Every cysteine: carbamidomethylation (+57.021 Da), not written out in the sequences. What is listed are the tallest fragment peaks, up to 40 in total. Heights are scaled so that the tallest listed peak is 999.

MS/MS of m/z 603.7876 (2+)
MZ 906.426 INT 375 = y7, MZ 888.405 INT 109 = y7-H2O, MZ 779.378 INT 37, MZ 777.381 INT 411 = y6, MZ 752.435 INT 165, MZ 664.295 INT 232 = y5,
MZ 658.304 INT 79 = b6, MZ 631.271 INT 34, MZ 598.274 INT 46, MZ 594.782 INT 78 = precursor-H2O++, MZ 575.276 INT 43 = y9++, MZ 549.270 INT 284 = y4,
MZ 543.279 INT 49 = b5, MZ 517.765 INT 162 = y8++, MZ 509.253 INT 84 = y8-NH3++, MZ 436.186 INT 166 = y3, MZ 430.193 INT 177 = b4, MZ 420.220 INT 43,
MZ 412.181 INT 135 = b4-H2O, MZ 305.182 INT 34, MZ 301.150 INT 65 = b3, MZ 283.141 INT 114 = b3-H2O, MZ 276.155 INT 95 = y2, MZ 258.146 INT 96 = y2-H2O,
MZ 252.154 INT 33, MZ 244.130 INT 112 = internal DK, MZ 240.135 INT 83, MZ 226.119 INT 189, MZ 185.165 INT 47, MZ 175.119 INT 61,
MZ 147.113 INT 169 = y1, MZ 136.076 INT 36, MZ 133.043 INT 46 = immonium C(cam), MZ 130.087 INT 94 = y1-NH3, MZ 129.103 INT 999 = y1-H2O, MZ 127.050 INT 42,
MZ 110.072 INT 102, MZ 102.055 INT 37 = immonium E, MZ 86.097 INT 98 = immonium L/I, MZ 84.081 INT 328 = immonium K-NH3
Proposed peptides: {"GDKELDLCEK": "high"}
Modified residues: only the fixed ones | Monoisotopic mass: 1205.5598 Da | Error: +0.7 ppm | Bonds covered: 9 of 9 | Organism: Mus musculus | Neutral mass: 1205.561 Da

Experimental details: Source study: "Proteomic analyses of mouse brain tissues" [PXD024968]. Source species: Mus musculus. Digestion enzyme: trypsin. Instrument = Q Exactive HF; fragmentation = HCD.